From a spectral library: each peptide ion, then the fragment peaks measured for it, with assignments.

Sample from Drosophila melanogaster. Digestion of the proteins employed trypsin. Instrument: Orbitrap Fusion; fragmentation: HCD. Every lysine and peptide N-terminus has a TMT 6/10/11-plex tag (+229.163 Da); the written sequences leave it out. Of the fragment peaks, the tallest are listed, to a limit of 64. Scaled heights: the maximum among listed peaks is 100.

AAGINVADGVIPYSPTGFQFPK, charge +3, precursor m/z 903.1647
120.081 : 10 (imm(F))
136.076 : 11 (imm(Y))
175.119 : 6
176.159 : 6
183.149 : 8 (int IP-CO)
188.159 : 6
199.107 : 8 (int PT)
211.144 : 6 (int IP)
230.170 : 100 (intact tag)
233.128 : 11 (int PY-CO)
241.081 : 6
243.133 : 6
244.092 : 6 (int ADG)
248.180 : 9
261.123 : 12 (int PY)
273.212 : 5 (a1)
301.207 : 8 (b1)
301.243 : 6
315.258 : 14
328.699 : 8
343.253 : 17
348.155 : 12 (int PYS)
372.243 : 8 (b2)
376.275 : 95 (y1)
378.233 : 24
413.752 : 9
414.290 : 13
429.265 : 19 (b3)
456.336 : 6
458.281 : 14
473.327 : 94 (y2)
489.359 : 30
508.747 : 6
514.354 : 5 (a4)
531.254 : 9 (int PTGFQ)
542.349 : 27 (b4)
575.826 : 5 (y8²⁺)
576.391 : 12
587.323 : 8
620.395 : 26 (y3)
624.339 : 7
656.392 : 91 (b5)
678.321 : 7 (int PTGFQF)
705.435 : 12
727.465 : 7 (a6)
731.426 : 6 (y4-NH3)
734.391 : 10
748.454 : 14 (y4)
755.460 : 28 (b6)
819.481 : 5
826.497 : 12 (b7)
847.472 : 10
877.425 : 8
895.523 : 8 (y5)
941.524 : 29 (b8)
947.558 : 6
952.547 : 14 (y6)
998.545 : 58 (b9)
1069.620 : 16 (a10)
1097.613 : 33 (b10)
1150.643 : 23 (y8)
1210.699 : 11 (b11)
1237.674 : 7 (y9)
1497.791 : 17 (y11)
Confidence in the match: confident, 99%

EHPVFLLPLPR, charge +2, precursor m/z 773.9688
120.081 : 6 (imm(F))
136.076 : 5
158.092 : 5 (y1-NH3)
169.133 : 6 (int PV-CO)
173.149 : 6
175.119 : 16 (y1)
176.159 : 6
183.149 : 10 (int LP-CO)
186.153 : 5
188.159 : 7
197.128 : 6 (int PV)
211.144 : 7 (int LP)
212.139 : 5
230.170 : 100 (intact tag)
235.119 : 7 (int HP)
248.180 : 9
255.145 : 36 (y2-NH3)
272.171 : 14 (y2)
301.243 : 5
315.259 : 8
329.238 : 6
331.217 : 28 (a1)
332.702 : 11
343.254 : 17
344.196 : 13 (int PVF)
346.699 : 12
359.212 : 79 (b1)
376.275 : 21
406.236 : 5
414.291 : 13
420.234 : 22 (b5²⁺)
429.285 : 5
457.280 : 13 (int PVFL)
465.281 : 6 (y4-NH3)
468.276 : 32 (a2)
473.328 : 8
476.775 : 11 (b6²⁺)
482.308 : 22 (y4)
496.271 : 57 (b2)
513.359 : 5
570.362 : 5 (int PVFLL)
585.860 : 7
595.392 : 8 (y5)
643.425 : 5
664.397 : 5 (a4)
692.391 : 9 (b4)
708.476 : 7 (y6)
811.465 : 5 (a5)
839.460 : 15 (b5)
855.544 : 14 (y7)
952.545 : 11 (b6)
954.613 : 9 (y8)
1051.665 : 72 (y9)
1052.668 : 81 (y9 13C)
1065.628 : 10 (b7)
1188.723 : 21 (y10)
1189.726 : 23 (y10 13C)
1317.764 : 5
1318.769 : 7
1388.803 : 6
1389.804 : 21
1390.806 : 26
1391.809 : 30
1392.813 : 32
Confidence in the match: confident, 99%